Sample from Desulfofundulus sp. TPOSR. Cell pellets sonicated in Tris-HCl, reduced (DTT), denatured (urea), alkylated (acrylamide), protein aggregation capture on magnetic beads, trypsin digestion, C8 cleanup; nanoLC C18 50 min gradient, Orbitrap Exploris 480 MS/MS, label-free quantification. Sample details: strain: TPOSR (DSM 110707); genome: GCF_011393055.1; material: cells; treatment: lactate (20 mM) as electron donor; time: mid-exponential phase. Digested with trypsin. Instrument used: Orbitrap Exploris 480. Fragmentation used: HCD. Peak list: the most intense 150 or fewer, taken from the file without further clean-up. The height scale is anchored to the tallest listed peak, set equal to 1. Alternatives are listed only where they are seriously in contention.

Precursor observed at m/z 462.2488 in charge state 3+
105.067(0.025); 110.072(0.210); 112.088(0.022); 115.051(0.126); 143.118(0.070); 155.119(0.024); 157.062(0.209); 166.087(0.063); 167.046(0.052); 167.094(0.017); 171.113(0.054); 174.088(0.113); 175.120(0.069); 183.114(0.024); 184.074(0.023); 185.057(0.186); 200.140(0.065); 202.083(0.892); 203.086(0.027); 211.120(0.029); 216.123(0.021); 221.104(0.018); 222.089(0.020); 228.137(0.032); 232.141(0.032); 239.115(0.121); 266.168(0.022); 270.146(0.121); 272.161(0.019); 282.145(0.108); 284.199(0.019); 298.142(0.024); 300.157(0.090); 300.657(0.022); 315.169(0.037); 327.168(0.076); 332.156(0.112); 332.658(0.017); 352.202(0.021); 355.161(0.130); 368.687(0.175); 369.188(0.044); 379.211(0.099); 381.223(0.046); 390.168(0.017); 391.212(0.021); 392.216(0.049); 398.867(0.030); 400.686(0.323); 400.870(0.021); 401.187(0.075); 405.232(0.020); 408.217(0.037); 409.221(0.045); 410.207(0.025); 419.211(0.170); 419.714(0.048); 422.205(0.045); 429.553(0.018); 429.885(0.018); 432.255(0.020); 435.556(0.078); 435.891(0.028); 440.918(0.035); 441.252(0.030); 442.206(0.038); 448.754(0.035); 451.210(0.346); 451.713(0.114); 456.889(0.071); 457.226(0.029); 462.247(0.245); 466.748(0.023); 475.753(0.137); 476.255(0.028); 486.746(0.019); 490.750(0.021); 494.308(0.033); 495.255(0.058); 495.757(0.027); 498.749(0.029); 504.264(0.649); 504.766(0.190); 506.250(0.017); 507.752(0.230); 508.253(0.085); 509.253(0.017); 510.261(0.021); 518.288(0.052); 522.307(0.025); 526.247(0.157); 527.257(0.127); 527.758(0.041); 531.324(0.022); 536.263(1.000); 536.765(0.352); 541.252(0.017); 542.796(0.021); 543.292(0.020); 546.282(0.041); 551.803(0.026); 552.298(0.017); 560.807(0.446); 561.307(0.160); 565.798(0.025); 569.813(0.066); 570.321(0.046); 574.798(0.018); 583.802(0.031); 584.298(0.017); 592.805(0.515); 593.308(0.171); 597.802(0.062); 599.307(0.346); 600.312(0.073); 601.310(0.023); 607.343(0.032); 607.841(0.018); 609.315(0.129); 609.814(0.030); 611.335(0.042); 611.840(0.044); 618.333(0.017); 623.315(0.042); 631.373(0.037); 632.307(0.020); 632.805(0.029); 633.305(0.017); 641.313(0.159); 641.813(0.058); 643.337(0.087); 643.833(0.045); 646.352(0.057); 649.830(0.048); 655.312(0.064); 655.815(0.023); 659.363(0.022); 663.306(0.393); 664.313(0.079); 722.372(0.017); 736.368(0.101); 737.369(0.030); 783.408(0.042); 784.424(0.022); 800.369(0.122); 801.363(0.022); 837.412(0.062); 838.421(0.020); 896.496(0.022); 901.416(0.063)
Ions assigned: 175.120: y1 +R, 432.255: y3 +KE, 531.324: y4 +V, 266.168: y4++, 646.352: y5 +D, 783.408: y6 +H, 392.216: y6++, 896.496: y7 +L, 448.754: y7++, 569.813: y9++ +EL, 643.337: y10++ +M[Oxidation], 315.169: y5-NH3++, 560.807: y9-H2O++, 611.335: y10-CH4SO++, 183.114: b2-CH4SO, 440.918: p-CH4SO+++, 462.247: p+++, 110.072: imm. H, 112.088: imm. R-NH3, 441.252: p-CH4SO+++ M+1, 561.307: y9-H2O++ M+1, 611.840: y10-CH4SO++ M+1, 643.833: y10++ M+1
Top candidate: VM[Oxidation]ELLHDVKER 90%
Molecular formula: C59H101N17O19S
Bonds covered: 8 of 10
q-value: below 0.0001
From protein: Ribosome-binding factor A (rbfA, A0A1M6B4Y1)
Protein positions: 103-113
Further peaks fit a co-eluting peptide: SNLGLTHHM[Oxidation]FGR [z=3] - 202.083: b2, 232.141: y2, 379.211: y3, 526.247: y4, 663.306: y5, 800.369: y6, 901.416: y7